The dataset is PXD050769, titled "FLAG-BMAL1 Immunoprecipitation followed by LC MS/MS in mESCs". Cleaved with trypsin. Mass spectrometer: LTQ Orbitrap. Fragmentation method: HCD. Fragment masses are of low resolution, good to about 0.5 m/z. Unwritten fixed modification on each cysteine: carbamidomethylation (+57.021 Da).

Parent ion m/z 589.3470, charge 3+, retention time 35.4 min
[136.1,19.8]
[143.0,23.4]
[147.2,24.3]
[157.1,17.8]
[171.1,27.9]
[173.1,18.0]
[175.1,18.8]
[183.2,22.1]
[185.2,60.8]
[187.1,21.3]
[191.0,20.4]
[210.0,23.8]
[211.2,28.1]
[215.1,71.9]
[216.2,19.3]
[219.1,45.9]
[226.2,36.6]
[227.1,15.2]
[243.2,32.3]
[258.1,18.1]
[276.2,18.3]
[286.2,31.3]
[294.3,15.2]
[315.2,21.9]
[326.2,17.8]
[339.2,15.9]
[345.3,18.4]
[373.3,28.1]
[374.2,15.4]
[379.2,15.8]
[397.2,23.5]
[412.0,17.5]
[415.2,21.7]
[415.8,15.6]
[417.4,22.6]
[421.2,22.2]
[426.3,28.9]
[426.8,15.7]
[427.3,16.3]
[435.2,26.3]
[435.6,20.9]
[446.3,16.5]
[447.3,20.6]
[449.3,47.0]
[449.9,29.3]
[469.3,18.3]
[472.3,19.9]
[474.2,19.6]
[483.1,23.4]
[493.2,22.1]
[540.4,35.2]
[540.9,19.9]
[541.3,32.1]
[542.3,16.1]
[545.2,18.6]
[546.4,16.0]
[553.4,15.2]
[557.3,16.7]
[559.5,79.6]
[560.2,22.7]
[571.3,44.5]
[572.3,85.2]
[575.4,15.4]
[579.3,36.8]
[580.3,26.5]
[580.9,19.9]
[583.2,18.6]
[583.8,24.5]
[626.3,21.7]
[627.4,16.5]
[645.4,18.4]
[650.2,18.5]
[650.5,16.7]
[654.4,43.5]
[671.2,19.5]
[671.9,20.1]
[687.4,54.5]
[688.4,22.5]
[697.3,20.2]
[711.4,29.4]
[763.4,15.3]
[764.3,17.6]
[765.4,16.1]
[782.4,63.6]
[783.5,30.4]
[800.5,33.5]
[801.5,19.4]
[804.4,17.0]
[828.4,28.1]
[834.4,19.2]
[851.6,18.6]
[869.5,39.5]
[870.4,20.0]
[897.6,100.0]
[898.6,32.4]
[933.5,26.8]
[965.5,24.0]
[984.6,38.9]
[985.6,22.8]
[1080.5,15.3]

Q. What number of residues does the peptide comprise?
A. Residues: 16.

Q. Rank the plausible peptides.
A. ERSPALKSPLQSVVVR - 99%

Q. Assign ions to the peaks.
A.
- 175.1: y1
- 187.1: b3 2+ or y3 2+
- 286.2: b2
- 373.3: y3
- 435.2: b8 2+
- 449.3: y8 2+
- 472.3: y4
- 540.4: b10 2+
- 559.5: y5
- 654.4: b6
- 687.4: y6
- 688.4: y6 13C
- 782.4: b7
- 783.5: b7 13C
- 800.5: y7
- 801.5: y7 13C
- 869.5: b8
- 870.4: b8 13C
- 897.6: y8
- 898.6: y8 13C
- 984.6: y9
- 985.6: y9 13C

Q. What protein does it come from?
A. Thyroid hormone receptor-associated protein 3 (Thrap3, Q569Z6), residues 246 to 261.